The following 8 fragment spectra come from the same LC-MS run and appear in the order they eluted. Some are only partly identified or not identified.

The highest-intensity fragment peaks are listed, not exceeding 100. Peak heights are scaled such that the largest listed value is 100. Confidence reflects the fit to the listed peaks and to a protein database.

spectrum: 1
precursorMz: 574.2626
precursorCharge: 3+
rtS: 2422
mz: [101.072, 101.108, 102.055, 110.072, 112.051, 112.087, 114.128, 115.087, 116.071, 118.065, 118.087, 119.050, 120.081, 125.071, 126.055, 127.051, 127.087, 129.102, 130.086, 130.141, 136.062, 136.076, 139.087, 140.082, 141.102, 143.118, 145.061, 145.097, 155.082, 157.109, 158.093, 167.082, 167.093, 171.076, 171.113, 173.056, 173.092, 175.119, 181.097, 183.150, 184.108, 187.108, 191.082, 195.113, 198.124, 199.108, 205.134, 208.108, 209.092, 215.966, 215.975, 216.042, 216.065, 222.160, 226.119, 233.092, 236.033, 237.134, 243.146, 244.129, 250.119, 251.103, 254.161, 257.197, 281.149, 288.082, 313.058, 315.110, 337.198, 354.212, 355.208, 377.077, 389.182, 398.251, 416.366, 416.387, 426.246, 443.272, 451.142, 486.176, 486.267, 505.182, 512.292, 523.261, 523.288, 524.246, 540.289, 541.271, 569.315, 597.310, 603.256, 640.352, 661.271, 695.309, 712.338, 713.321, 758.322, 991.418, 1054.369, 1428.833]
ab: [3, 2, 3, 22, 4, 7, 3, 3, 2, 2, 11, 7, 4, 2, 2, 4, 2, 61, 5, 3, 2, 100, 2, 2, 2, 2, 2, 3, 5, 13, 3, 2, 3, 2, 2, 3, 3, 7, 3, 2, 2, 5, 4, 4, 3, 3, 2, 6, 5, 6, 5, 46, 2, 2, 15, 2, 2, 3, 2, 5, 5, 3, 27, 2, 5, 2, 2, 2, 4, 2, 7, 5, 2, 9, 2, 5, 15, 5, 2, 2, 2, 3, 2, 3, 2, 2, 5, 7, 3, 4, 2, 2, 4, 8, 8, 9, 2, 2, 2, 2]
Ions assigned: {"y1": 118.087, "y2": 281.149, "y4": 523.288, "b2": 254.161, "b3": 355.208, "b4": 426.246, "b5": 540.289, "b6": 597.310, "b7": 712.338, "b2-NH3": 237.134, "b3-H2O": 337.198, "b5-NH3": 523.261, "b7-NH3": 695.309, "a4": 398.251, "a5": 512.292, "a6": 569.315, "int(DKKN)": 486.267, "immonium K": 101.108, "immonium R-NH3": 112.087, "immonium Y": 136.076, "immonium Y(ph)": 216.042}
Shortlist:
1. RPTANGDY(ph)DKKNYV [firm]
Calculated monoisotopic mass: 1719.7618 Da; Error: +2.4 ppm; Observed mass: 1719.766 Da; Stretches of unproven order: R1-P2, Y8-K10, K11-N12

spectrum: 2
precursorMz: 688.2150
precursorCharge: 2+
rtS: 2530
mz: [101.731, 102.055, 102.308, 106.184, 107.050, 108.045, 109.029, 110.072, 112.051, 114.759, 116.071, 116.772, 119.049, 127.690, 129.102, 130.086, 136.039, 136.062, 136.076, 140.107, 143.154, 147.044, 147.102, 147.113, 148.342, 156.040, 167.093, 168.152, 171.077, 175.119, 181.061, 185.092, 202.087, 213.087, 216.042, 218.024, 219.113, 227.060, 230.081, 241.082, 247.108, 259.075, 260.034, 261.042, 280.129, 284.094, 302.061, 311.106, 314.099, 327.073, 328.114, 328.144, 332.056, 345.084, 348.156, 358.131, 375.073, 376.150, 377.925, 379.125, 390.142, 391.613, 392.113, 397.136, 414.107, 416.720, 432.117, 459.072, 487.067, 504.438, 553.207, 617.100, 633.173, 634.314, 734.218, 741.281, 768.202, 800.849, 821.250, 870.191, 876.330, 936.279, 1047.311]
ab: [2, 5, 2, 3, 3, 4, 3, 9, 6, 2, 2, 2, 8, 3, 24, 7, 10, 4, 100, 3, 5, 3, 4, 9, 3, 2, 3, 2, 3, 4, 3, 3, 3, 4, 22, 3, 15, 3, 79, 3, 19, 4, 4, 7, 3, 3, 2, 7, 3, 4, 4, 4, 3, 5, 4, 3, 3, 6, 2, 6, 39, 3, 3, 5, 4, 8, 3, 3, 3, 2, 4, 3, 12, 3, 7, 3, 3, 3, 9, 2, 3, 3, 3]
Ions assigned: {"y1": 147.113, "y2": 390.142, "y3": 633.173, "y4": 734.218, "y5": 821.250, "y6": 936.279, "b2": 311.106, "y1-H2O": 129.102, "y1-NH3": 130.086, "y7-H2O": 1047.311, "b2-CH4SO": 247.108, "b3-CH4SO": 376.150, "int(M(ox)ED)": 392.113, "int(STY(ph)-H2O)": 414.107, "int(STY(ph))": 432.117, "immonium E": 102.055, "immonium Y": 136.076, "immonium Y(ph)": 216.042}
Shortlist:
1. YM(ox)EDSTY(ph)Y(ph)K [good]
Calculated monoisotopic mass: 1374.4128 Da; Error: +1.9 ppm; Observed mass: 1374.415 Da; Stretches of unproven order: Y1-M2

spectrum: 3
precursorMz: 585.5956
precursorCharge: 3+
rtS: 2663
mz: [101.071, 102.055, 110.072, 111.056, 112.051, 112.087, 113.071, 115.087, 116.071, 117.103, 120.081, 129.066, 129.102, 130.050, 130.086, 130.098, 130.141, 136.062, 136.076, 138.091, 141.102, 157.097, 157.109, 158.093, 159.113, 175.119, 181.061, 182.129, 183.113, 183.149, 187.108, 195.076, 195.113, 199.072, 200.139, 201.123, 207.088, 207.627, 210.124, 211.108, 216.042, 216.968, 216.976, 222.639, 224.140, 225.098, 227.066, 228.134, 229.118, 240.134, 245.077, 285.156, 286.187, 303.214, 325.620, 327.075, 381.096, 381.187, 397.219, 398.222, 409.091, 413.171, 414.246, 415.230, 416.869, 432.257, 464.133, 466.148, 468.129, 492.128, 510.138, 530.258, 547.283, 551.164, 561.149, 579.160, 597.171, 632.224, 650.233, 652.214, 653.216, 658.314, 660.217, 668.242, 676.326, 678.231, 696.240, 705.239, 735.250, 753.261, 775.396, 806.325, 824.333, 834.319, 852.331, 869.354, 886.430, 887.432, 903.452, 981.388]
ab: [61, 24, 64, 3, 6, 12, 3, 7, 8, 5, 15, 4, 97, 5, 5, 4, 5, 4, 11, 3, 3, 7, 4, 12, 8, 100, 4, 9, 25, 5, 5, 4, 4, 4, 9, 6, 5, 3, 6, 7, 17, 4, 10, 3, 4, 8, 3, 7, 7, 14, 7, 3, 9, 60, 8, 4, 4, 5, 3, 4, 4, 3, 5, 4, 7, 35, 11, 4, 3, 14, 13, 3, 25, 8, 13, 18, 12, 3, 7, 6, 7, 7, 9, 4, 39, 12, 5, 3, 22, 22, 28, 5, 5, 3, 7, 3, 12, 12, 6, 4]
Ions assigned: {"y1": 175.119, "y2": 303.214, "y3": 432.257, "y4": 547.283, "y5": 676.326, "y6": 775.396, "y7": 903.452, "b3": 510.138, "b4": 597.171, "b5": 696.240, "b6": 753.261, "b7": 852.331, "y1-H2O": 157.109, "y1-NH3": 158.093, "y2-NH3": 286.187, "y3-H2O": 414.246, "y3-NH3": 415.230, "y3-H2O(2+)": 207.627, "y4-NH3": 530.258, "y5-H2O": 658.314, "y7-NH3": 886.430, "b3-H2O": 492.128, "b4-H2O": 579.160, "b5-H2O": 678.231, "b6-H2O": 735.250, "b7-H2O": 834.319, "a1": 102.055, "a5": 668.242, "a7": 824.333, "int(VG-CO)": 129.102, "int(VG)": 157.097, "int(SV-CO)": 159.113, "int(SV)": 187.108, "int(VQ-CO)": 200.139, "int(VE-CO)": 201.123, "int(HS-H2O)": 207.088, "int(VE-H2O)": 211.108, "int(HS)": 225.098, "int(ED-H2O)": 227.066, "int(VQ)": 228.134, "int(VE)": 229.118, "int(ED)": 245.077, "int(GVQ)": 285.156, "int(Y(ph)H)": 381.096, "int(HSVG)": 381.187, "int(Y(ph)HS)": 468.129, "immonium Q": 101.071, "immonium H": 110.072, "immonium R-NH3": 112.087, "immonium Y": 136.076, "immonium Y(ph)": 216.042, "y7-NH3 M+1": 887.432}
Shortlist:
1. EY(ph)HSVGVQVEDEKR [firm]
Calculated monoisotopic mass: 1753.7672 Da; Error: -1.3 ppm; Observed mass: 1753.765 Da; Stretches of unproven order: E1-H3

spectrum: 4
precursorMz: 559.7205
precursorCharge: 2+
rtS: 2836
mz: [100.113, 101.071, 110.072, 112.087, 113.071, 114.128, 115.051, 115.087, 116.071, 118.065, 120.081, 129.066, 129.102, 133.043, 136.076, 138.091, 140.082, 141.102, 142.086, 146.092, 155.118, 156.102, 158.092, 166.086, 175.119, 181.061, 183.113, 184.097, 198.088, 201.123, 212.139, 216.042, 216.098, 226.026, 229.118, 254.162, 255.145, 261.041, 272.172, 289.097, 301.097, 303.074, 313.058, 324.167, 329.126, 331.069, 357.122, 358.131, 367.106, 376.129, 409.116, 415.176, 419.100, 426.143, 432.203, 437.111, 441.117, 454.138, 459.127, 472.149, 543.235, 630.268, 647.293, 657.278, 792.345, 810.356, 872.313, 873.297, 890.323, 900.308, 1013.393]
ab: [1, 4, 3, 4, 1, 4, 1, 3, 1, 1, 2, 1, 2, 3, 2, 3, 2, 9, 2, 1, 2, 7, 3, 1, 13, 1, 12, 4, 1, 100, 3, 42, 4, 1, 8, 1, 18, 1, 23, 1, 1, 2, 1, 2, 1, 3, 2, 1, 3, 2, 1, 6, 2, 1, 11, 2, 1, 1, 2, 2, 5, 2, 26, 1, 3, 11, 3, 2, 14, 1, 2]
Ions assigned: {"y1": 175.119, "y2": 272.172, "y3": 432.203, "y5": 647.293, "y6": 890.323, "b2": 229.118, "b3": 472.149, "y1-NH3": 158.092, "y2-H2O": 254.162, "y2-NH3": 255.145, "y3-NH3": 415.176, "y4-NH3": 543.235, "y5-NH3": 630.268, "y6-H2O": 872.313, "y6-NH3": 873.297, "b3-H2O": 454.138, "a2": 201.123, "int(SQ-H2O)": 198.088, "int(SQ)": 216.098, "int(QC(cam))": 289.097, "int(Y(ph)S-CO)": 303.074, "int(Y(ph)S-H2O)": 313.058, "int(LY(ph)-CO)": 329.126, "int(Y(ph)S)": 331.069, "int(LY(ph))": 357.122, "int(SQC(cam))": 376.129, "int(Y(ph)SQ-H2O)": 441.117, "int(Y(ph)SQ)": 459.127, "immonium Q": 101.071, "immonium R-NH3": 112.087, "immonium C(cam)": 133.043, "immonium Y": 136.076, "immonium Y(ph)": 216.042}
Shortlist:
1. DLY(ph)SQC(cam)PR [firm]
Calculated monoisotopic mass: 1117.4264 Da; Error: +0.1 ppm; Observed mass: 1117.426 Da; Stretches of unproven order: D1-L2, S4-Q5

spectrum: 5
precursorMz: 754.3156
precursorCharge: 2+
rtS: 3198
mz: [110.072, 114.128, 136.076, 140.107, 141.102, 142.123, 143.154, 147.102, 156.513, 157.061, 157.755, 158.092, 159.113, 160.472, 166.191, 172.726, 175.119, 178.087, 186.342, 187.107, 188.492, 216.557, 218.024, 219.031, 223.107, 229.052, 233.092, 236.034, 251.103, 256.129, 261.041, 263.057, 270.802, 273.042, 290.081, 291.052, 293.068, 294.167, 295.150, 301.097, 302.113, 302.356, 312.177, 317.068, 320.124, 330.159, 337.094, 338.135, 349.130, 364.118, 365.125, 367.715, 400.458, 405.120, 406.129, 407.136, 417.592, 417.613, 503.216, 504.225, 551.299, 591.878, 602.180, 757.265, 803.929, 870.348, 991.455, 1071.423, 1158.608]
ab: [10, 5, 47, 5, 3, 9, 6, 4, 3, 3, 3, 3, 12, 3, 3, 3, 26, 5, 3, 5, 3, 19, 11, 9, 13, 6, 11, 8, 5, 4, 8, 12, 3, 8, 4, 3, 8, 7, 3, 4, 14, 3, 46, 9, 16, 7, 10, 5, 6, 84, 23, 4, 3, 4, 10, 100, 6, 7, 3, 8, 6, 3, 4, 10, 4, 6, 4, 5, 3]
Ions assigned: {"y1": 175.119, "y2": 312.177, "y5": 757.265, "y6": 870.348, "y8": 1071.423, "b2": 251.103, "b3": 338.135, "y1-NH3": 158.092, "y2-H2O": 294.167, "y2-NH3": 295.150, "b2-H2O": 233.092, "b3-H2O": 320.124, "a2": 223.107, "immonium H": 110.072, "immonium Y": 136.076}
Shortlist:
1. YSSVSNIY(ph)SDHR [good]
Calculated monoisotopic mass: 1506.6140 Da; Error: +1.7 ppm; Observed mass: 1506.617 Da; Stretches of unproven order: Y1-S2, S5-N6, Y8-D10

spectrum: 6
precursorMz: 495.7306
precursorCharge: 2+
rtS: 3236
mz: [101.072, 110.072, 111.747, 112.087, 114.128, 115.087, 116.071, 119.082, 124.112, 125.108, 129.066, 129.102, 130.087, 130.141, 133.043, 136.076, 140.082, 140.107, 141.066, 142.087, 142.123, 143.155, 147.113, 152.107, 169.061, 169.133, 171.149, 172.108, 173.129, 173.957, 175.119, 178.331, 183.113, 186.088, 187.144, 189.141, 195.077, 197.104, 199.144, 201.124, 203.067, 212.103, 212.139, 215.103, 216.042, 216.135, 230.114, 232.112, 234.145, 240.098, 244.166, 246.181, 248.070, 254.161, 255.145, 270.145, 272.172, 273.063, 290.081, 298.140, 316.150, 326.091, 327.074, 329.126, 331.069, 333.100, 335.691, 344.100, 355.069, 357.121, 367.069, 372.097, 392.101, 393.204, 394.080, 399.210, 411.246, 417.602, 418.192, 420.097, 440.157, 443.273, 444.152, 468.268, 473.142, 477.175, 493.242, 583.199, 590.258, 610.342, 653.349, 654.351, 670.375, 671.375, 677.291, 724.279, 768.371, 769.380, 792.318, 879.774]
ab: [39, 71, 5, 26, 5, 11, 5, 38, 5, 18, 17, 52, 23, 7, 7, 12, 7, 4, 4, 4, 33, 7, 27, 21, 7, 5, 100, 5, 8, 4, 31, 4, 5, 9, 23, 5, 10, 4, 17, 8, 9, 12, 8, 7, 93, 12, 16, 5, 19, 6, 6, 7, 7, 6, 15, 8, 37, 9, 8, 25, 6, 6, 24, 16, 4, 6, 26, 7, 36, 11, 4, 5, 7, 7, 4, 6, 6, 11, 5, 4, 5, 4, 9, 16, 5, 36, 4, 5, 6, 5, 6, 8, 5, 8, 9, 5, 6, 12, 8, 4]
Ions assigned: {"y1": 147.113, "y2": 234.145, "y3": 477.175, "y4": 590.258, "y5": 677.291, "y6": 792.318, "b2": 199.144, "y1-H2O": 129.102, "y1-NH3": 130.087, "y2-H2O": 216.135, "a2": 171.149, "immonium Y": 136.076, "immonium Y(ph)": 216.042}
Shortlist:
1. VVDSLY(ph)SK [firm]
Calculated monoisotopic mass: 989.4471 Da; Error: -0.4 ppm; Observed mass: 989.447 Da; Stretches of unproven order: none

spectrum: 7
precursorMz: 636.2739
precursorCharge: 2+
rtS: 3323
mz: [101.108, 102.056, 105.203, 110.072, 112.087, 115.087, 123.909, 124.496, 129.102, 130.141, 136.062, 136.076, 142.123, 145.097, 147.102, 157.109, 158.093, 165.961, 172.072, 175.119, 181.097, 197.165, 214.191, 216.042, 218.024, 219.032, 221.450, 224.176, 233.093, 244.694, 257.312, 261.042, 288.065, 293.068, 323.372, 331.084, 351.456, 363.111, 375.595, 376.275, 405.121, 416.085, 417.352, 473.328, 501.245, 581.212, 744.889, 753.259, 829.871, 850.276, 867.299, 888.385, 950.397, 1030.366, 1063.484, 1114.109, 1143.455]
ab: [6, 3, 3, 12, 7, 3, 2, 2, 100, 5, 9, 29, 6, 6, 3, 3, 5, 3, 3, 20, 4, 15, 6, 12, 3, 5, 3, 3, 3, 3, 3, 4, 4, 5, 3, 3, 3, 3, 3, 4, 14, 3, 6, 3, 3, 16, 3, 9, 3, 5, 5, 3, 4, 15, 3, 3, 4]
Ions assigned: {"y1": 175.119, "y3": 581.212, "y5": 753.259, "y6": 867.299, "y7": 1030.366, "y8": 1143.455, "y1-H2O": 157.109, "y1-NH3": 158.093, "y6-NH3": 850.276, "b2-H2O": 224.176, "a1": 101.108, "a2": 214.191, "int(GDY(ph))": 416.085, "immonium R-NH3": 112.087, "immonium Y": 136.076, "immonium Y(ph)": 216.042}
Shortlist:
1. KIYNGDY(ph)YR [fair]
2. KIYNGDYY(ph)R [speculative]
These differ only in where the modification sits.
Observed mass: 1270.533 Da

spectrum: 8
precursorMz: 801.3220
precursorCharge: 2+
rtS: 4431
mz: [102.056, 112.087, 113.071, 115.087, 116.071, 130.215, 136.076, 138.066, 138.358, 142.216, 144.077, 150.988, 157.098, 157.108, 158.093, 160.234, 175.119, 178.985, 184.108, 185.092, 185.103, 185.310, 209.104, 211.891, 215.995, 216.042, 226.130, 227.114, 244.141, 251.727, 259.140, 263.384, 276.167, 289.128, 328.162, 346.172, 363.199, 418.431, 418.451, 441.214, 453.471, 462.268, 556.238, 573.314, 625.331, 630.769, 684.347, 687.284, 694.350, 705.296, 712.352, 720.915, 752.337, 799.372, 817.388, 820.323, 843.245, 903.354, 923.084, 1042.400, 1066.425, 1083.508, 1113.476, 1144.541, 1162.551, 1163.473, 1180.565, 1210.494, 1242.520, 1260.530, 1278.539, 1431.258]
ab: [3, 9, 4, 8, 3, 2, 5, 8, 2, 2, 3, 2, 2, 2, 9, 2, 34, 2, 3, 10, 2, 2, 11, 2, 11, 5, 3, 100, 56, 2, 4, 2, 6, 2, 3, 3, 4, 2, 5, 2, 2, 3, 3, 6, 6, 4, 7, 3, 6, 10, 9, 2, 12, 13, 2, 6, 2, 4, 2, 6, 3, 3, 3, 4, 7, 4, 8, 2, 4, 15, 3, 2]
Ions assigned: {"y1": 175.119, "y2": 276.167, "y3": 363.199, "y4": 462.268, "y5": 705.296, "y6": 820.323, "b2": 244.141, "y1-H2O": 157.108, "y1-NH3": 158.093, "y2-NH3": 259.140, "y3-NH3": 346.172, "y5-H2O": 687.284, "y7-H3PO4": 903.354, "y8-H3PO4": 1066.425, "y9-H3PO4": 1163.473, "y10-H3PO4": 1260.530, "y10-H3PO4(2+)": 630.769, "b2-H2O": 226.130, "b2-NH3": 227.114, "b6-H3PO4": 684.347, "b7-H3PO4": 799.372, "b8-H3PO4": 1042.400, "precursor-H3PO4(2+)": 752.337, "immonium R-NH3": 112.087, "immonium Y": 136.076, "immonium Y(ph)": 216.042}
Shortlist:
1. SRPPYT(ph)DY(ph)VSTR [firm]
Calculated monoisotopic mass: 1600.6324 Da; Error: -1.8 ppm; Observed mass: 1600.629 Da; Stretches of unproven order: S1-R2, P3-T6

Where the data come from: Sampled organism(s): Mus musculus. Sample details: method: TMT labelled, phosphopeptide enrichment, LC-MS/MS; extract: phosphotyrosine enrichment. Enzymatic digestion was performed using trypsin. The peptide ions were fragmented by HCD.